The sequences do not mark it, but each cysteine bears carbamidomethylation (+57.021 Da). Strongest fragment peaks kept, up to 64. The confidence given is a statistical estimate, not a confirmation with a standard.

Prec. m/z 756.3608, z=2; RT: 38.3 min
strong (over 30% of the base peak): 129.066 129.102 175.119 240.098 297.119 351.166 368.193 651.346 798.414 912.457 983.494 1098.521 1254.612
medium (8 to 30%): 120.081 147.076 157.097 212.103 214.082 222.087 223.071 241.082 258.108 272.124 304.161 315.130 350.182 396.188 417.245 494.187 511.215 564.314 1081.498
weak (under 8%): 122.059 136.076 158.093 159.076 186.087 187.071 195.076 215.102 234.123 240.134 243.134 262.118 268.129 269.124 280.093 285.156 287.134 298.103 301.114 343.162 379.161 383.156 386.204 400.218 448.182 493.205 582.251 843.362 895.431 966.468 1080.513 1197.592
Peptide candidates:
* EQGVDANFSFIER (confidence 99%)
Modified residues: none
Elemental formula: C66H98N18O23
Precursor mass error: +1.2 ppm
Intensity explained: 73%
Bond coverage: 11 of 12
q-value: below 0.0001
Protein's organism: Aliivibrio salmonicida
Neutral mass: 1510.707 Da
Peak identities: F immonium = 120.081 | internal GV-CO = 129.102 | internal GV = 157.097 | y1-NH3 = 158.093 | internal DA-CO = 159.076 | y1 = 175.119 | internal QG = 186.087 | internal DA = 187.071 | internal VD = 215.102 | internal NF-CO = 234.123 | b2-H2O = 240.098 | b2-NH3 = 241.082 | internal IE = 243.134 | b2 = 258.108 | internal NF = 262.118 | internal GVD = 272.124 | internal QGV = 285.156 | a3 = 287.134 | b3-H2O = 297.119 | b3-NH3 = 298.103 | internal DAN = 301.114 | y2 = 304.161 | b3 = 315.130 | internal GVDA = 343.162 | b4-H2O = 396.188 | y3-NH3 = 400.218 | y3 = 417.245 | internal DANF = 448.182 | b5-H2O = 511.215 | y4 = 564.314 | b6-H2O = 582.251 | y5 = 651.346 | y6 = 798.414 | b8-H2O = 843.362 | y7-NH3 = 895.431 | y7 = 912.457 | y8-NH3 = 966.468 | y8 = 983.494 | y9-H2O = 1080.513 | y9-NH3 = 1081.498 | y9 = 1098.521 | y10 = 1197.592 | y11 = 1254.612

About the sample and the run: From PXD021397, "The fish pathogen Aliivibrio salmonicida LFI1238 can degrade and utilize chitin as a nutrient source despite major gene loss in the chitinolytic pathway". Sampled organism(s): Aliivibrio salmonicida LFI1238. Sample conditions: strain: LFI1238; medium: minimal medium with 1% beta-chitin as sole carbon source; time: mid-exponential phase. enzyme=trypsin. Peptides were fragmented with HCD and the spectra were recorded on Q Exactive.